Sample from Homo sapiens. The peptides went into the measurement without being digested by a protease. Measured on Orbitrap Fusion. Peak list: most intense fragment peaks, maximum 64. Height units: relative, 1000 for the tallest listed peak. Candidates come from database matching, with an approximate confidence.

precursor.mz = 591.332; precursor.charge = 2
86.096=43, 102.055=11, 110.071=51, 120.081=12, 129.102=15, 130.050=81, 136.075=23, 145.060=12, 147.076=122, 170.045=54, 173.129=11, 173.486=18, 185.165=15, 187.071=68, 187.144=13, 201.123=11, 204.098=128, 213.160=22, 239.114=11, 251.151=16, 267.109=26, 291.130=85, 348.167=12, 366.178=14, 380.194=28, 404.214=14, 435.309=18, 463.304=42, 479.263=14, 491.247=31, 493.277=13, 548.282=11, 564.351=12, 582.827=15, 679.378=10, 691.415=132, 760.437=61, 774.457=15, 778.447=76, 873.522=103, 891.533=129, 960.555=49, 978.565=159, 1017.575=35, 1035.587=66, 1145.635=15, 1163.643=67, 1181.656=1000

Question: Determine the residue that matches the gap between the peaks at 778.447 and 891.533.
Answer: Measured gap 113.086 versus residue mass 113.084: a match to leucine or isoleucine (L/I).

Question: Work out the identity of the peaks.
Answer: 86.096: Imm-L/I, 102.055: Imm-E, 110.071: Imm-H, 130.050: y1-NH3+, 145.060: internal-SG, 147.076: y1+, 173.129: internal-SL-CO, 185.165: a2+, 187.071: y2-NH3+, 201.123: internal-SL, 204.098: y2+, 213.160: b2+, 239.114: internal-HE-CO, 251.151: internal-LH, 267.109: internal-HE, 291.130: y3+, 348.167: internal-HEV-H2O, 366.178: internal-HEV, 380.194: internal-LHE, 404.214: y4+, 435.309: a4+, 463.304: b4+, 479.263: internal-LHEV, 491.247: y5+, 493.277: internal-LLHE, 691.415: b6+, 760.437: b7-H2O+, 778.447: b7+, 873.522: b8-H2O+, 891.533: b8+, 960.555: b9-H2O+, 978.565: b9+, 1017.575: b10-H2O+, 1035.587: b10+, 1181.656: precursor+

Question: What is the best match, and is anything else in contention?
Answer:
  VLLHEVSLSGQ [0.99]

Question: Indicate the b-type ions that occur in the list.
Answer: b2, b4, b6, b7, b8, b9 and b10.